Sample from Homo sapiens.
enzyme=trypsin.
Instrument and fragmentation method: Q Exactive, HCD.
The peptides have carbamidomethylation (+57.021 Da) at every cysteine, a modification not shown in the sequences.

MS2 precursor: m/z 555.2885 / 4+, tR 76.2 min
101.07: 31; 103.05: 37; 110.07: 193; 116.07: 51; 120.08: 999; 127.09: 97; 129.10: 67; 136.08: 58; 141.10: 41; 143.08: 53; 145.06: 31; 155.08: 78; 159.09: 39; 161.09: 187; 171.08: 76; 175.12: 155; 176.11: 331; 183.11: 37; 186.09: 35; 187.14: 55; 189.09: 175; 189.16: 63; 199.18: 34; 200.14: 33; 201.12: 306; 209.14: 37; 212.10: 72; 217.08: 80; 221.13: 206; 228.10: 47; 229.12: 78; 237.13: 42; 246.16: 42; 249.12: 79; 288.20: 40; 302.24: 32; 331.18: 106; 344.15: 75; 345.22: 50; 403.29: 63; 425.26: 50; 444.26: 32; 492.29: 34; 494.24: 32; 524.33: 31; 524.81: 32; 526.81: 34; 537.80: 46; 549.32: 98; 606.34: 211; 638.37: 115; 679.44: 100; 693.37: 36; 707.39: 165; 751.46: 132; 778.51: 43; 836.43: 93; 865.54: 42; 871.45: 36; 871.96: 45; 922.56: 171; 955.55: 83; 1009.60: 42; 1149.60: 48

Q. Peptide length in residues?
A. Residue count: 19.

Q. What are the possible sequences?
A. FTDLDLQHVAK(+114.04)ETGGFVAR
Reliability: firm, 99%
Competing matches: none

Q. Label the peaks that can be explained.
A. 120.08 [imm F], 201.12 [internal-DL-CO], 606.34 [y6], 221.13 [a2], 110.07 [imm H], 189.09 [internal-TD-CO], 707.39 [y7], 175.12 [y1], 549.32 [y5], 836.43 [y8], 217.08 [internal-TD], 249.12 [b2], 229.12 [internal-DL], 344.15 [internal-DLD], 345.22 [y3], 1149.60 [y10], 871.96 [y15(2+) M+1], 237.13 [internal-HV], 246.16 [y2], 209.14 [internal-HV-CO], 693.37 [y12(2+)], 871.45 [y15(2+)], 492.29 [y4], 494.24 [internal-DLQH], 101.07 [imm Q]

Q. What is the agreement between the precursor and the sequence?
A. That is an error of +3.2 ppm, since the calculated m/z is 555.2867.

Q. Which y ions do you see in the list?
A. y1, y2, y3, y4, y5, y6, y7, y8, y10, y12 and y15.

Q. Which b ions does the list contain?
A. b2.

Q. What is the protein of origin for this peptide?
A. Peroxisomal ATPase PEX1 (PEX1, O43933), residues 764 to 782.